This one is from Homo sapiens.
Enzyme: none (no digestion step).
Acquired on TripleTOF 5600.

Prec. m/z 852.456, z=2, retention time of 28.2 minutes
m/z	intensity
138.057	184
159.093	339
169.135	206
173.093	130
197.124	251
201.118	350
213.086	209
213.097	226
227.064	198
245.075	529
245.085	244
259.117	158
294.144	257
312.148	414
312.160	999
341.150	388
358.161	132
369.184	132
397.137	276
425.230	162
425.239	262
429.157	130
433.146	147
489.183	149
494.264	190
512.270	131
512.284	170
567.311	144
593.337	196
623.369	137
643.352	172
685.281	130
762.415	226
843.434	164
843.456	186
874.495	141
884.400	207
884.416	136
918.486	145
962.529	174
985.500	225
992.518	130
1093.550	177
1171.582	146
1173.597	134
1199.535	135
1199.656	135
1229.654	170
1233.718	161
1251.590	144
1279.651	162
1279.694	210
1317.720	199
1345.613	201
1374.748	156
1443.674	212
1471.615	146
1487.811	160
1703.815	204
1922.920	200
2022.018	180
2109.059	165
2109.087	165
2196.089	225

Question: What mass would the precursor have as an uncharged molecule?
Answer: 1702.897 Da, i.e. (m/z − 1.00728) × 2.

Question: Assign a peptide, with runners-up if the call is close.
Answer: DPVLSVMTVKDLNTAT (prob. 99%)

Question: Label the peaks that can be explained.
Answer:
173.093  y2-H2O
213.086  b2
294.144  b3-H2O
312.160  b3
425.239  b4
494.264  b5-H2O
512.270  b5
593.337  b6-H2O
762.415  y7
843.434  b8
843.456  y8-H2O
962.529  y9
1093.550  y10
1279.651  y12
1374.748  y13-H2O

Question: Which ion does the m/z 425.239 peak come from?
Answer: m/z 425.239 is labelled b4, which refers to the first 4 residues (DPVL), charge 1+.

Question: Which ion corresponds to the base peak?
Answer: Identity of m/z 312.160: b3 - the first 3 residues (DPV), charge 1+.

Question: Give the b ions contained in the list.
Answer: b2, b3, b4, b5 and b8.